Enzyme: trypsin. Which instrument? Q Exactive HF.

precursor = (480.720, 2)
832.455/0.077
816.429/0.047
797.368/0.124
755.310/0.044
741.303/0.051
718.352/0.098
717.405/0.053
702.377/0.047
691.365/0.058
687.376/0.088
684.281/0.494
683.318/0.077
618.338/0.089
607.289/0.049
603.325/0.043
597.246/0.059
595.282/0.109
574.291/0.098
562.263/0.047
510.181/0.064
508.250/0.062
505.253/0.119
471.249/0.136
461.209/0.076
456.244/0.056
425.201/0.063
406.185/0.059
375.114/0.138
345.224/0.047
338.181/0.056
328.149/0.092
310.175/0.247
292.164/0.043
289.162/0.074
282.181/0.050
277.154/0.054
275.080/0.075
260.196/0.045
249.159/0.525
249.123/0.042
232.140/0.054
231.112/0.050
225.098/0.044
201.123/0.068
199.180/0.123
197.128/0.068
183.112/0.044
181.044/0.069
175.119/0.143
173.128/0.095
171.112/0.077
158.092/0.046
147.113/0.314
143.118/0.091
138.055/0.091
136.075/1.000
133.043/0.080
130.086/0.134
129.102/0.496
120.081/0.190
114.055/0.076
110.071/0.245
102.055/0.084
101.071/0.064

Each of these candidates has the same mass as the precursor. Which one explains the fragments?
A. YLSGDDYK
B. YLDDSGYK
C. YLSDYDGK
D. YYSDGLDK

Best fit: A
Matched ions (b and y): 7 for A, 5 for B, 5 for C and 2 for D.

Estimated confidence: very high
Labelled peaks: y1-H2O+ at 129.102 | y1-NH3+ at 130.086 | Y immonium at 136.075 | y1+ at 147.113 | a2+ at 249.159 | b2+ at 277.154 | y2-H2O+ at 292.164 | y2+ at 310.175 | internal SGDD at 375.114 | y3+ at 425.201 | y5+ at 597.246 | y6+ at 684.281 | y7+ at 797.368